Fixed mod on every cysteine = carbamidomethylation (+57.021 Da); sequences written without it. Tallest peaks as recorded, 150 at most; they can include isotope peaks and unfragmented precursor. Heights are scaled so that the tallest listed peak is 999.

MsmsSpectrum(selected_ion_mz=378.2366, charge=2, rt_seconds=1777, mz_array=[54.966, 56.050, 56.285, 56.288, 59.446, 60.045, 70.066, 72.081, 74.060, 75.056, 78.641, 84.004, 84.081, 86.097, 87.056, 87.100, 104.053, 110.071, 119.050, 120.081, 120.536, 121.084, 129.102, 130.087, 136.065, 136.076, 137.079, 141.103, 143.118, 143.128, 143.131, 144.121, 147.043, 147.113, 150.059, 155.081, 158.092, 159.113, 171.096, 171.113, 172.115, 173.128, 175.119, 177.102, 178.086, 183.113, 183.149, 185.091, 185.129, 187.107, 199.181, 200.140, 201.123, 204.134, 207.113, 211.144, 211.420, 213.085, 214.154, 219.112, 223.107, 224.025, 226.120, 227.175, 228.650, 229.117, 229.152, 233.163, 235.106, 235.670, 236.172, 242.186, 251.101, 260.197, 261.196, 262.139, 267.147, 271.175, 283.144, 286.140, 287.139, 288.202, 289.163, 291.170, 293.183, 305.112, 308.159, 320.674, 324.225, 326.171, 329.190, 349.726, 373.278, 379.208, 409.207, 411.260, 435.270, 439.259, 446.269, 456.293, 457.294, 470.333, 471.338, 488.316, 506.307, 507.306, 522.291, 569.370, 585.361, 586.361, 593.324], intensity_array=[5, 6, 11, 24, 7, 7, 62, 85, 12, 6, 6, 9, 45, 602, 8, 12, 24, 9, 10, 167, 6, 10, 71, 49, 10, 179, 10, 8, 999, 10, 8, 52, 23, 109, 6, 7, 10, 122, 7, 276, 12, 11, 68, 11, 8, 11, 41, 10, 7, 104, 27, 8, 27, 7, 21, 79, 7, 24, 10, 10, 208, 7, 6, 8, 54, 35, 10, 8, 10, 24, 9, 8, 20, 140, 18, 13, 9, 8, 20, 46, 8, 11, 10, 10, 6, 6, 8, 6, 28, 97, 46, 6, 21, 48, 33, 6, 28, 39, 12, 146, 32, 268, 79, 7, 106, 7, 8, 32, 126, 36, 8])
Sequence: GLDPIIK
P(correct): 0.98
Monoisotopic mass: 754.4589 Da; Intensity explained: 62%; Bond coverage: 6 of 6; Taxon: Psylliodes chrysocephalus; Residues whose order the peaks leave open: none
Annotation:
143.118: a2
86.097: immonium L/I
171.113: b2
470.333: y4
260.197: y2
585.361: y5
147.113: y1
326.171: LDP internal
211.144: PI internal
471.338: y4 isotope
129.102: y1-H2O
70.066: immonium P
144.121: a2 isotope
130.087: y1-NH3
286.140: b3
84.081: immonium K-NH3
183.149: PI-CO internal
586.361: y5 isotope
229.117: LD internal
324.225: PII internal
201.123: LD-CO internal
199.181: II-CO internal
235.670: y4²⁺
213.085: DP internal
373.278: y3
172.115: b2 isotope
87.100: immonium L/I isotope
185.091: DP-CO internal
236.172: y4²⁺ isotope
242.186: y2-H2O
227.175: II internal
349.726: y6²⁺
293.183: y5²⁺

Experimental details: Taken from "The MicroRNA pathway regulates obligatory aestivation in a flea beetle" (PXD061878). Sampled organism(s): Psylliodes chrysocephalus. Sample details: material: whole body, adult females (pool of 4). Proteins were proteolysed with trypsin. Fragmentation was carried out by HCD, with Q Exactive as the instrument.